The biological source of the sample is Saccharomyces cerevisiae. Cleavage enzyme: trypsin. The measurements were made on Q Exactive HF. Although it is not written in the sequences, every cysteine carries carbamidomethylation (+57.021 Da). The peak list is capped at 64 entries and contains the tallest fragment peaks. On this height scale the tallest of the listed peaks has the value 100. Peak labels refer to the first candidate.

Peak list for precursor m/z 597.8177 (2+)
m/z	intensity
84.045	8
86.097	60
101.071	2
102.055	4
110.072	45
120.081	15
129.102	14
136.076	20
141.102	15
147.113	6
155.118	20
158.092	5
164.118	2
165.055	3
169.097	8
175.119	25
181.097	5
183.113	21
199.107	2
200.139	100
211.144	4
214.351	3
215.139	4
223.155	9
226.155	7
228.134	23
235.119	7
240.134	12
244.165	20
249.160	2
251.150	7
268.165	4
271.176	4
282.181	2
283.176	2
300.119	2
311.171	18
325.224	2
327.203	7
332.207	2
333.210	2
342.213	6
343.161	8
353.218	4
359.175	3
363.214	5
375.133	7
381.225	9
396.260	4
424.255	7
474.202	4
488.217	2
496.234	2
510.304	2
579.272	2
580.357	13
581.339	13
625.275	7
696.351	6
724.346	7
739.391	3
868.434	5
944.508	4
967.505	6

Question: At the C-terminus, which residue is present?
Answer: K, that is, lysine.

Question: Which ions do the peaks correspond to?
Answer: 147.11 y1 +K, 244.17 y2 +P, 381.23 y3 +H, 739.39 y6 +NML, 868.43 y7 +E, 967.51 y8 +V, 228.13 b2 +NI, 327.20 b3 +V, 129.10 y1-H2O, 226.16 y2-H2O, 363.21 y3-H2O, 200.14 a2, 223.16 LH-CO internal, 235.12 HP internal, 251.15 LH internal, 343.16 VEN internal, 359.18 NML internal, 375.13 ENM internal, 474.20 VENM internal, 488.22 ENML internal, 496.23 NMLH internal, 84.05 imm(E-H2O), 86.10 imm(L/I), 102.06 imm(E), 110.07 imm(H)

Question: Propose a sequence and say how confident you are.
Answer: NIVENMLHPK
Reliability: 0.99

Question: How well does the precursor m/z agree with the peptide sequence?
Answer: Calc. m/z 597.8186, error -1.5 ppm.

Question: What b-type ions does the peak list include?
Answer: b2 and b3.

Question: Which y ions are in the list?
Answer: y1, y2, y3, y6, y7 and y8.